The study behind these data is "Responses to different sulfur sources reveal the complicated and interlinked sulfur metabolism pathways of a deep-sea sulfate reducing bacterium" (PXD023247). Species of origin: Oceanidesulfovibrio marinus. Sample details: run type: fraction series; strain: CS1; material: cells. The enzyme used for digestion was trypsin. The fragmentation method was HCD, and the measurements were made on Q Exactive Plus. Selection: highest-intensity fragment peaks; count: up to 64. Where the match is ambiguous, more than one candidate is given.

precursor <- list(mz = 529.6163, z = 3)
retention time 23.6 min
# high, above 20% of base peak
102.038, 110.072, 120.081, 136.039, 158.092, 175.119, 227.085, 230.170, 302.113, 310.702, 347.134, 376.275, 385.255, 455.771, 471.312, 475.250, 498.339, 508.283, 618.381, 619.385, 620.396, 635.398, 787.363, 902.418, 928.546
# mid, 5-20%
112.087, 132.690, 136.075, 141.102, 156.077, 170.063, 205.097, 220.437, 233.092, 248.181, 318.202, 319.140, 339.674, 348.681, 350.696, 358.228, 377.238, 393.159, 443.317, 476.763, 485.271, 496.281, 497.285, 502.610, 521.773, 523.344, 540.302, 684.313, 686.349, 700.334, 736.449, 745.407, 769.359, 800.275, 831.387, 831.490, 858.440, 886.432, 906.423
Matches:
1) (+229.16)-M(+15.99)MGGQTTHLPLR: 0.55
2) (+229.16)-MM(+15.99)GGQTTHLPLR: 0.45
The fragments leave the site open.
Protein match: Protein translocase subunit SecY (secY, A0A6P1ZH25)
Location: 256-267
Peak identities under the best match:
m/z 175.12: y(1)
m/z 385.26: y(3)
m/z 498.34: y(4)
m/z 635.40: y(5)
m/z 318.20: y(5)^2
m/z 736.45: y(6)
m/z 540.30: y(10)^2
m/z 158.09: y(1)-NH3
m/z 686.35: b(5)-CH4SO
m/z 508.28: parent-CH4SO^3
m/z 110.07: imm(H)
m/z 112.09: imm(R-NH3)
m/z 230.17: cleaved tag